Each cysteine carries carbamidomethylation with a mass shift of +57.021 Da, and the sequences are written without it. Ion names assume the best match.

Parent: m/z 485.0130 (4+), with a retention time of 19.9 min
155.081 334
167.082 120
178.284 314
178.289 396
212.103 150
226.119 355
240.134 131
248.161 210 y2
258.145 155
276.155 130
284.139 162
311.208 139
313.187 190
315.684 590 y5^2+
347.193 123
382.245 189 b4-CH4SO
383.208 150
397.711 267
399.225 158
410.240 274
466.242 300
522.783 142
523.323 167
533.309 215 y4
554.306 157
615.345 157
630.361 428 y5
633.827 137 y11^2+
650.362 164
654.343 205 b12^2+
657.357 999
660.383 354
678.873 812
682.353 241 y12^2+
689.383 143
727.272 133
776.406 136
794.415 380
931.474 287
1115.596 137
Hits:
1. KLGM(ox)KPGEAIEHPWVTK (0.90)
PTMs: oxidation on M4
Chemical formula: C88H141N23O24S
Share of listed intensity explained: 22%
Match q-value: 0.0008
From protein: Protein translocase subunit SecA (secA, Q8X996)

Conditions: Sample source (organism): Escherichia coli. Experimental condition: run type: fraction series; strain: K12; material: affinity pull-down eluate from cell lysate; genotype: SPA-tagged yacL; treatment: anti-FLAG pull-down, bait YacL; extract: sulfo-SDA crosslinked tryptic peptides, peptide size exclusion fraction; fraction: SEC fraction 08. Enzymatic digestion was performed using trypsin. The instrument was Orbitrap Fusion Lumos.